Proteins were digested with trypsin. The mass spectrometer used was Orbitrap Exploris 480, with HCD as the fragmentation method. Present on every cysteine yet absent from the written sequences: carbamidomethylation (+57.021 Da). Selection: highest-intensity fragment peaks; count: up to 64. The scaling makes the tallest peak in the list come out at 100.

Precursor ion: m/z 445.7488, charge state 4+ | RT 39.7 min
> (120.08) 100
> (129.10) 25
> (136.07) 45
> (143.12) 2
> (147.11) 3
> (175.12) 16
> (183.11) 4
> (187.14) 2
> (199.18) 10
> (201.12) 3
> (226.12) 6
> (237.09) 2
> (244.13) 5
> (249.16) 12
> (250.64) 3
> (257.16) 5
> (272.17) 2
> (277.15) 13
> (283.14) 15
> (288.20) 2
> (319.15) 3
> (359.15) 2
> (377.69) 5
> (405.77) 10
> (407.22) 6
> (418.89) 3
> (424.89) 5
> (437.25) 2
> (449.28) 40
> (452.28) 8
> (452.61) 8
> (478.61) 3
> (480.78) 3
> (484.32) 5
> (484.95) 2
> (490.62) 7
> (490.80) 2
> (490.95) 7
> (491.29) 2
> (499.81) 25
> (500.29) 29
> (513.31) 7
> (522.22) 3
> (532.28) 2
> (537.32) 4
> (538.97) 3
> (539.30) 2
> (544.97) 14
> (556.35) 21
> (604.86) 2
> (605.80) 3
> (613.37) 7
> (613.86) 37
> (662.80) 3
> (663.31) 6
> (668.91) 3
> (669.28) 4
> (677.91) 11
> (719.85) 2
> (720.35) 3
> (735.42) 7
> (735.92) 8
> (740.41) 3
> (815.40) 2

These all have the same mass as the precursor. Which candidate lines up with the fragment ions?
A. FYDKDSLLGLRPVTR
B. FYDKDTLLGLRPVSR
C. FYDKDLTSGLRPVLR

Answer C: FYDKDLTSGLRPVLR.

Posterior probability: 99%
Ion assignments:
- 120.08: Imm-F
- 136.07: Imm-Y
- 175.12: y1
- 244.13: int. DK
- 283.14: a2
- 288.20: y2
- 359.15: int. DKD
- 405.77: y7(2+)
- 449.28: y8(2+)
- 452.28: y12(3+)
- 452.61: y12(3+) M+1
- 484.32: y4
- 490.62: y13(3+)
- 490.80: y9-H2O(2+)
- 490.95: y13(3+) M+1
- 491.29: y9-NH3(2+)
- 499.81: y9(2+)
- 522.22: int. YDKD
- 544.97: y14(3+)
- 556.35: y10(2+)
- 604.86: y11-H2O(2+)
- 613.86: y11(2+)
- 668.91: y12-H2O(2+)
- 669.28: b5
- 677.91: y12(2+)
- 735.42: y13(2+)